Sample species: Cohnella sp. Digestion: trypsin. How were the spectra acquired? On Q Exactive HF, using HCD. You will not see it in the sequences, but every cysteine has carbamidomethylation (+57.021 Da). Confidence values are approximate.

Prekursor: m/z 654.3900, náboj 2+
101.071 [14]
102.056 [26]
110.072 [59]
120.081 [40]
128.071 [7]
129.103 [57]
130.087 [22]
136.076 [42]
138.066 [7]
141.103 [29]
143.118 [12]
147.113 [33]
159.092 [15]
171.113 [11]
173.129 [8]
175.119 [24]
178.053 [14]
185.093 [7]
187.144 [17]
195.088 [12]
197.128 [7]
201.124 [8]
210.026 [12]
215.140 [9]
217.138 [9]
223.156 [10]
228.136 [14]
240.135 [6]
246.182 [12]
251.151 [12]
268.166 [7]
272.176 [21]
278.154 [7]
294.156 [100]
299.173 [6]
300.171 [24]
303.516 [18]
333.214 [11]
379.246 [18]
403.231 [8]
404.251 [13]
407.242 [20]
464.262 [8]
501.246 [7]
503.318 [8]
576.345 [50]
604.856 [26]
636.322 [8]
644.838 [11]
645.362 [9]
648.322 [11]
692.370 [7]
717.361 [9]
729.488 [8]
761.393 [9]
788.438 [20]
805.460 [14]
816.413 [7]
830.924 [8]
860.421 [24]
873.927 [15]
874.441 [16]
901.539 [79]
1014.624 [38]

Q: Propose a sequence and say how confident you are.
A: VGHIGDLIVASVK
P(correct): 99%

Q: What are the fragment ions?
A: 294.156 = b3, 901.539 = y9, 110.072 = Imm-H, 129.103 = a2, 576.345 = y11(2+), 1014.624 = y10, 147.113 = y1, 604.856 = y12(2+), 130.087 = y1-NH3, 407.242 = b4, 379.246 = a4, 805.460 = b8, 404.251 = y4, 251.151 = int HI, 143.118 = int IG-CO, 195.088 = int GH, 246.182 = y2, 333.214 = y3, 171.113 = int IG, 223.156 = int HI-CO, 729.488 = y7, 464.262 = b5, 503.318 = y5, 403.231 = b8(2+), 692.370 = b7

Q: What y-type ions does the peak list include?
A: y1, y2, y3, y4, y5, y7, y9, y10, y11 and y12.

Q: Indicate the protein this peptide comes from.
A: Large ribosomal subunit protein uL14 (rplN, A0ABT6T9S1, Cohnella hashimotonis), residues 32 to 44.

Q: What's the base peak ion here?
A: The ion b3 gives the peak at m/z 294.156; it corresponds to the first 3 residues (VGH), charge 1+.

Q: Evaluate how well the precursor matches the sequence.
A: Theoretical m/z = 654.3877, thus error = +3.5 ppm.